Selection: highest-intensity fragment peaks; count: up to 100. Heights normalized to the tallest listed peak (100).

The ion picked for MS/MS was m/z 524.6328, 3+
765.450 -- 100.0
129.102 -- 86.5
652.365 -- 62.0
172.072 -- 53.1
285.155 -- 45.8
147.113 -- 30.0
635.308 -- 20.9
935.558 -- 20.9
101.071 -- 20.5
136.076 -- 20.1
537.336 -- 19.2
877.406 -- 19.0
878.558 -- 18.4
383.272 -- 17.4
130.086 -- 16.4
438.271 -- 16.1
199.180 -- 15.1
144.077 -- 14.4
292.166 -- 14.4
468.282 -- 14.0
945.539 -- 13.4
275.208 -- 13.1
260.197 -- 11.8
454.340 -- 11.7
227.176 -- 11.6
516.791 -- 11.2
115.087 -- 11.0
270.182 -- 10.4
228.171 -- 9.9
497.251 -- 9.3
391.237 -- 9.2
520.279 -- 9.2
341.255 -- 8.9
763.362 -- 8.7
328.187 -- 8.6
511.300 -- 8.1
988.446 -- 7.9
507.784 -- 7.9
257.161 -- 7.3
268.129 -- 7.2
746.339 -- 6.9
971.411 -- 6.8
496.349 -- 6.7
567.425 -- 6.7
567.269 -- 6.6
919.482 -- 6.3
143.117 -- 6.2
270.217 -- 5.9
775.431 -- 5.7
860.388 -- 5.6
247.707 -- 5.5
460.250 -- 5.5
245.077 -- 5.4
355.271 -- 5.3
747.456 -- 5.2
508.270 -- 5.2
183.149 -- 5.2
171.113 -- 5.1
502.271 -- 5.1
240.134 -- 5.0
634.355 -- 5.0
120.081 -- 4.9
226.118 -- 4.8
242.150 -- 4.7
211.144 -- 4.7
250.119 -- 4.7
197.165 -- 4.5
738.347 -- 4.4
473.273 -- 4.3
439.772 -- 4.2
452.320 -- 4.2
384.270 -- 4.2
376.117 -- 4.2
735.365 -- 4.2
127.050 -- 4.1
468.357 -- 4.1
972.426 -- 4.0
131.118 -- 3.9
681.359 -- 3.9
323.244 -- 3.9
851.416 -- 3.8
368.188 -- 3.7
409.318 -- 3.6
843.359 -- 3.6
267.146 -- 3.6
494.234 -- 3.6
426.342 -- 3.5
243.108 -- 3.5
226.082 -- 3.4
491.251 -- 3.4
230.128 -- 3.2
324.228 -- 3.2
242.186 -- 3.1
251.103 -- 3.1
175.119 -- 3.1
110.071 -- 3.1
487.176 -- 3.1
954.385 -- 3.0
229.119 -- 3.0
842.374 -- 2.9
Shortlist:
1) VKLLIQNQDEMLK (weak, 50%)
2) VKILIQNQDEMIK (weak, 50%)
Measured neutral mass: 1570.877 Da
Peak assignments under the best match:
Imm-Q: 101.071
y(1)-H2O: 129.102
y(1)-NH3: 130.086
y(1): 147.113
b(2)-NH3: 211.144
b(2): 228.171
y(2)-H2O: 242.186
y(2): 260.197
b(5)-H2O^2+: 275.208
b(3)-H2O: 323.244
b(3)-NH3: 324.228
b(3): 341.255
y(3): 391.237
a(4): 426.342
b(4): 454.340
y(8)-H2O^2+: 494.234
y(4)-H2O: 502.271
y(4): 520.279
b(5): 567.425
y(5): 635.308
y(6)-NH3: 746.339
y(6): 763.362
y(7)-NH3: 860.388
y(7): 877.406
y(8)-NH3: 988.446

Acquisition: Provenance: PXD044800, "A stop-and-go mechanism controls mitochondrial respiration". Biological source: Saccharomyces cerevisiae. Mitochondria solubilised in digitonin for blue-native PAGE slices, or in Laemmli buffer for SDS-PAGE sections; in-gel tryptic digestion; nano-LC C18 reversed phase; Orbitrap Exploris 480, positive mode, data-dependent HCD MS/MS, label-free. Cleaved with trypsin. Measurements were performed with Orbitrap Exploris 480 as the instrument.